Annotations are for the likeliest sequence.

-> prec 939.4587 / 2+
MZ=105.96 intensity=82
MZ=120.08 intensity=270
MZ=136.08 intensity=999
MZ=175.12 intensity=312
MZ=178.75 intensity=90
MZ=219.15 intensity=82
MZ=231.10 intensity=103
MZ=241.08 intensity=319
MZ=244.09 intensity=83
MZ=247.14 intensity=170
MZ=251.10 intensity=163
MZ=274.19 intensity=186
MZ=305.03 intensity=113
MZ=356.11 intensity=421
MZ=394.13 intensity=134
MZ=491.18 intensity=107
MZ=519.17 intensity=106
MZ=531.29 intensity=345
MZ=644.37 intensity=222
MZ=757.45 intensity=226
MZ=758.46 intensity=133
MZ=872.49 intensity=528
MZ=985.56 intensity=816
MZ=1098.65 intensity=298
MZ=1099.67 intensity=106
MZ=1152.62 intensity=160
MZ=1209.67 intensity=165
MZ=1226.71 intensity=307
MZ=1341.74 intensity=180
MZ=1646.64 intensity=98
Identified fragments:
175.12	y(1) +R
274.19	y(2) +V
531.29	y(4) +QE
644.37	y(5) +I
757.45	y(6) +L
872.49	y(7) +D
985.56	y(8) +I
1098.65	y(9) +I
1226.71	y(10) +Q
1341.74	y(11) +D
1209.67	y(10)-NH3
241.08	b(2)-H2O
356.11	b(3)-H2O
519.17	b(4)-H2O
231.10	a(2)
244.09	internal DQ
136.08	Y immonium
Match: EEDYDQIIDLIQEVR
Chance of being right: 0.99
Other candidates: n/a
Monoisotopic mass: 1876.9054 Da; Precursor error: -1.4 ppm; Bonds covered: 10 of 14; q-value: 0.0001

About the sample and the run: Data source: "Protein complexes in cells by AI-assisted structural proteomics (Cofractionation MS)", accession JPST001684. Biological source: Bacillus subtilis subsp. subtilis str. 168. Sample conditions: strain: 168. Proteins were proteolysed with trypsin. These spectra were measured on Q Exactive.